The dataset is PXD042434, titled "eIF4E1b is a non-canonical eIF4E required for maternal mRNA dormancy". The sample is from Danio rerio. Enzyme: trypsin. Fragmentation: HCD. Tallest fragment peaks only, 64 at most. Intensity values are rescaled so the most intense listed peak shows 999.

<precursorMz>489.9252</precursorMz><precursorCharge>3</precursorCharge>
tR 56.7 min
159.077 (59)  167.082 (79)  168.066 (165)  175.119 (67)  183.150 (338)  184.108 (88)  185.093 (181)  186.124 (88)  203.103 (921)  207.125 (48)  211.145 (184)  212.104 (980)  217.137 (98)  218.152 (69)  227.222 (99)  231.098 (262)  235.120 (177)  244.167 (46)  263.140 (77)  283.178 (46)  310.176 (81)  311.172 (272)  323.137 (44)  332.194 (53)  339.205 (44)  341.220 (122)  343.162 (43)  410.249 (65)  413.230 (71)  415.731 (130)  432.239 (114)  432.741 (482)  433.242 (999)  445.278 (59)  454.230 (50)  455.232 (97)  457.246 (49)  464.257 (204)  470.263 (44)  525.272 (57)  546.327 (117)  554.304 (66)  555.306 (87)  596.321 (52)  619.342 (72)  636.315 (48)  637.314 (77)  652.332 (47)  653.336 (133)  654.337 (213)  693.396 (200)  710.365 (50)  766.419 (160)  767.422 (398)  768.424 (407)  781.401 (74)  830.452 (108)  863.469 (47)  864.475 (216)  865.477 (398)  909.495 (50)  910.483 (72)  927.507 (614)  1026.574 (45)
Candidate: TEPNVPHFTLNAK - secure
Modifications: none
Monoisotopic mass: 1466.7518 Da
Precursor mass error: +1.4 ppm
Share of listed intensity explained: 32%
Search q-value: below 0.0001
Protein match: DnaJ homolog subfamily C member 3 (dnajc3a, Q6P0U6)
Protein positions: 297-309
Taxon: Danio rerio
Observed mass: 1466.754 Da
Peaks accounted for:
159.077 (59) [?]  167.082 (79) [?]  168.066 (165) [?]  175.119 (67) [?]  183.150 (338) [?]  184.108 (88) [?]  185.093 (181) [?]  186.124 (88) [?]  203.103 (921) [a2]  207.125 (48) [?]  211.145 (184) [?]  212.104 (980) [?]  217.137 (98) [?]  218.152 (69) [y2]  227.222 (99) [?]  231.098 (262) [b2]  235.120 (177) [?]  244.167 (46) [?]  263.140 (77) [?]  283.178 (46) [?]  310.176 (81) [?]  311.172 (272) [internal PNV]  323.137 (44) [?]  332.194 (53) [y3]  339.205 (44) [?]  341.220 (122) [?]  343.162 (43) [?]  410.249 (65) [?]  413.230 (71) [y11^3]  415.731 (130) [y7^2]  432.239 (114) [?]  432.741 (482) [?]  433.242 (999) [?]  445.278 (59) [y4]  454.230 (50) [?]  455.232 (97) [?]  457.246 (49) [?]  464.257 (204) [y8^2]  470.263 (44) [?]  525.272 (57) [?]  546.327 (117) [y5]  554.304 (66) [?]  555.306 (87) [?]  596.321 (52) [internal PHFTL]  619.342 (72) [y11^2]  636.315 (48) [?]  637.314 (77) [?]  652.332 (47) [b12-H2O^2]  653.336 (133) [?]  654.337 (213) [?]  693.396 (200) [y6]  710.365 (50) [internal PHFTLN]  766.419 (160) [?]  767.422 (398) [?]  768.424 (407) [?]  781.401 (74) [?]  830.452 (108) [y7]  863.469 (47) [?]  864.475 (216) [?]  865.477 (398) [?]  909.495 (50) [y8-H2O]  910.483 (72) [y8-NH3]  927.507 (614) [y8]  1026.574 (45) [y9]